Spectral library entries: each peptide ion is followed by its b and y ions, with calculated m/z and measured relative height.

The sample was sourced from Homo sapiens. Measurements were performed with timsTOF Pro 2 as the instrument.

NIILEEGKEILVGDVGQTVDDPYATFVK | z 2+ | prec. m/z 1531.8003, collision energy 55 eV
> 393.250 | 23 y3
> 494.297 | 21 y4
> 769.409 | 66 b7
> 825.451 | 68 y7
> 1139.631 | 45 b10
> 1351.783 | 23 b12
> 1523.832 | 21 b14
> 1539.769 | 100 y14

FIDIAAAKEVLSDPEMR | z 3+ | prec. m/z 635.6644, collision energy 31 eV
> 261.160 | 91 b2
> 306.159 | 61 y2
> 532.255 | 33 y4
> 560.308 | 33 b5
> 602.306 | 35 y10(2+)
> 647.282 | 32 y5
> 708.861 | 85 y13(2+)
> 734.314 | 76 y6
> 822.917 | 36 y15(2+)
> 847.398 | 36 y7
> 879.459 | 15 y16(2+)
> 946.466 | 100 y8
> 1075.509 | 35 y9
> 1274.641 | 15 y11

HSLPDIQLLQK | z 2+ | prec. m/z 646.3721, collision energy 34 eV
> 225.098 | 48 b2
> 275.171 | 10 y2
> 338.182 | 43 b3
> 388.255 | 45 y3
> 501.340 | 20 y4
> 550.262 | 18 b5
> 629.398 | 20 y5
> 663.346 | 19 b6
> 742.482 | 8 y6
> 791.405 | 13 b7
> 857.509 | 9 y7
> 904.489 | 39 b8
> 954.562 | 100 y8
> 1017.573 | 69 b9
> 1067.646 | 17 y9
> 1154.678 | 9 y10

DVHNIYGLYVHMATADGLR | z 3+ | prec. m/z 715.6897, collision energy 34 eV
> 290.148 | 67 b5(2+)
> 345.224 | 100 y3
> 352.162 | 49 b3
> 466.204 | 19 b4
> 486.240 | 84 y9(2+)
> 531.289 | 61 y5
> 535.774 | 55 y10(2+)
> 579.289 | 35 b5
> 632.336 | 61 y6
> 656.328 | 38 b11(2+)
> 703.373 | 61 y7
> 721.848 | 59 b12(2+)
> 742.352 | 80 b6
> 757.366 | 83 b13(2+)
> 834.414 | 52 y8
> 840.432 | 45 y15(2+)
> 897.454 | 30 y16(2+)
> 912.457 | 16 b8
> 929.433 | 54 b17(2+)
> 971.473 | 16 y9
> 1070.541 | 14 y10
> 1233.604 | 88 y11

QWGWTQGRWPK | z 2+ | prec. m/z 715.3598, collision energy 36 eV
> 372.167 | 100 b3
> 430.245 | 39 y3
> 558.246 | 14 b4
> 586.346 | 58 y4
> 643.367 | 99 y5
> 771.426 | 45 y6
> 872.474 | 76 y7
> 1058.553 | 57 y8
> 1115.574 | 34 y9

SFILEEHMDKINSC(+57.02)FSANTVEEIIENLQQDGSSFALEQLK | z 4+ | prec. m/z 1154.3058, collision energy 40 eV
> 260.197 | 78 y2
> 388.255 | 63 y3
> 517.298 | 69 y4
> 597.804 | 30 y11(2+)
> 630.382 | 62 y5
> 661.833 | 44 y12(2+)
> 701.419 | 56 y6
> 725.862 | 31 y13(2+)
> 729.358 | 100 b12(2+)
> 782.404 | 13 y14(2+)
> 839.426 | 31 y15(2+)
> 848.488 | 63 y7
> 856.420 | 15 b7
> 926.424 | 91 b15(2+)
> 935.520 | 44 y8
> 1005.458 | 43 b17(2+)
> 1079.573 | 59 y10
> 1081.552 | 30 y19(2+)
> 1113.004 | 44 b19(2+)
> 1146.074 | 73 y20(2+)
> 1162.538 | 33 b20(2+)
> 1194.600 | 28 y11
> 1195.608 | 12 y21(2+)
> 1291.581 | 27 b22(2+)
> 1322.659 | 50 y12
> 1343.666 | 26 b11
> 1348.123 | 23 b23(2+)
> 1382.188 | 53 y25(2+)
> 1404.665 | 12 b24(2+)
> 1450.717 | 26 y13
> 1469.186 | 55 b25(2+)
> 1526.207 | 26 b26(2+)
> 1535.737 | 12 y27(2+)
> 1563.801 | 41 y14
> 1582.749 | 23 b27(2+)
> 1646.779 | 40 b28(2+)
> 1677.844 | 27 y15

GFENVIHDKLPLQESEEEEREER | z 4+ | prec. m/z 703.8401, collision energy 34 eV
> 295.156 | 72 y4(2+)
> 304.162 | 78 y2
> 334.140 | 46 b3
> 399.201 | 48 b7(2+)
> 424.199 | 26 y6(2+)
> 433.204 | 29 y3
> 448.183 | 50 b4
> 488.720 | 33 y7(2+)
> 547.251 | 23 b5
> 577.304 | 42 b10(2+)
> 589.305 | 11 y4
> 596.757 | 62 y9(2+)
> 625.830 | 55 b11(2+)
> 661.279 | 38 y10(2+)
> 718.348 | 52 y5
> 725.308 | 23 y11(2+)
> 781.850 | 69 y12(2+)
> 830.376 | 100 y13(2+)
> 847.390 | 25 y6
> 886.919 | 53 y14(2+)
> 912.421 | 10 b8
> 950.966 | 39 y15(2+)
> 1008.479 | 81 y16(2+)
> 1040.516 | 25 b9
> 1048.003 | 11 b18(2+)
> 1077.009 | 64 y17(2+)
> 1153.600 | 10 b10

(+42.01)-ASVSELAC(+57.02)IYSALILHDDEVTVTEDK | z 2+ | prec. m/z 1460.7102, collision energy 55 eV
> 387.187 | 29 b4
> 492.230 | 100 y4
> 629.314 | 42 b6
> 692.346 | 27 y6
> 700.351 | 90 b7
> 920.457 | 21 y8
> 973.466 | 54 b9
> 1035.484 | 27 y9
> 1287.570 | 23 y11
> 1400.654 | 50 y12
> 1520.766 | 48 b14

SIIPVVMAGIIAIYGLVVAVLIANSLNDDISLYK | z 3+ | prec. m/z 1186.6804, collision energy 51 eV
> 314.207 | 23 b3
> 510.292 | 25 y4
> 609.397 | 100 b6
> 1080.557 | 18 y9
> 1167.589 | 62 y10
> 1352.669 | 41 y12
> 1465.753 | 18 y13

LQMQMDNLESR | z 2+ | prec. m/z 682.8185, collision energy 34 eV
> 242.150 | 100 b2
> 262.151 | 82 y2
> 373.190 | 40 b3
> 391.194 | 60 y3
> 501.249 | 13 b4
> 504.278 | 67 y4
> 618.321 | 93 y5
> 733.348 | 74 y6
> 861.359 | 16 b7
> 864.388 | 52 y7
> 992.447 | 27 y8
> 1123.487 | 54 y9
> 1251.546 | 57 y10

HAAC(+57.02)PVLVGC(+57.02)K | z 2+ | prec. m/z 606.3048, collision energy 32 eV
> 364.165 | 100 y3
> 440.171 | 52 b4
> 463.233 | 57 y4
> 537.224 | 39 b5
> 576.317 | 31 y5
> 636.292 | 24 b6
> 749.376 | 25 b7
> 772.439 | 49 y7
> 848.445 | 51 b8
> 905.466 | 23 b9
> 932.469 | 21 y8
> 1003.506 | 32 y9
> 1065.497 | 10 b10

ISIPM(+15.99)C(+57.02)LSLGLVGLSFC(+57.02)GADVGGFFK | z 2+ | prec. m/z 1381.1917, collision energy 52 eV
> 498.271 | 23 y4
> 831.410 | 23 b7
> 918.442 | 52 b8
> 1057.477 | 48 y10
> 1300.700 | 100 b12
> 1461.683 | 88 y14
> 1470.806 | 27 b14

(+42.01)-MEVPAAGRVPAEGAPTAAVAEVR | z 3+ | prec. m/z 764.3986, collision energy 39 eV
> 303.101 | 100 b2
> 457.259 | 72 y9(2+)
> 573.336 | 12 y5
> 585.809 | 31 y12(2+)
> 644.373 | 57 y6
> 913.510 | 30 y9
> 945.513 | 84 y20(2+)